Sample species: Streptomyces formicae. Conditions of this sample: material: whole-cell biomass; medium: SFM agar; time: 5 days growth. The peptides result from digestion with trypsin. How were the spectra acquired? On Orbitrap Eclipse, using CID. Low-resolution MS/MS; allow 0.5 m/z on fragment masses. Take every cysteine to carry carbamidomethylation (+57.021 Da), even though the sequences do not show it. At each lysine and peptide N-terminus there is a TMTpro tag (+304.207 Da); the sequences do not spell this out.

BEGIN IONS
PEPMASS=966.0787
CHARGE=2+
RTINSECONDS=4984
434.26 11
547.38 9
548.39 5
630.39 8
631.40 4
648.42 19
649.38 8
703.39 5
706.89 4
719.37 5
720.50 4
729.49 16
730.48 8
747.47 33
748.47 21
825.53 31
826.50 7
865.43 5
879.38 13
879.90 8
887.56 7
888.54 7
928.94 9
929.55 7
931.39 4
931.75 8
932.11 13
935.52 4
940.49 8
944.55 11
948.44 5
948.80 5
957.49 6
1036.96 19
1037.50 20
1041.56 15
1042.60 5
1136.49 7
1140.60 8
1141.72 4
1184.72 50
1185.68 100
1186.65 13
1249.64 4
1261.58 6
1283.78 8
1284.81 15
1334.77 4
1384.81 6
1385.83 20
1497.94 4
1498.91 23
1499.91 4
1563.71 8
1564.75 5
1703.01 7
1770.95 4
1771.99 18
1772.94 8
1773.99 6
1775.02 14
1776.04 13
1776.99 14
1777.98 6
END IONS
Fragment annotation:
887.56  y8
1184.72  y11 +PTV
1283.78  y12 +V
1384.81  y13 +T
1497.94  y14 +L
434.26  b1 +E
547.38  b2 +L
648.42  b3 +T
747.47  b4 +V
630.39  b3-H2O
729.49  b4-H2O
649.38  b3 13C
730.48  b4-H2O 13C
Best candidate: ELTVPTVGQTVILTR, probability 90%
Mods: only the fixed ones
Formula: C80[13C]7H152N20[15N]2O26
Error: +0.2 ppm
Intensity explained: 25%
Backbone bonds with an ion: 5 of 14
Protein's organism: Streptomyces formicae
Order not shown by the fragments: P5-V7, G8-R15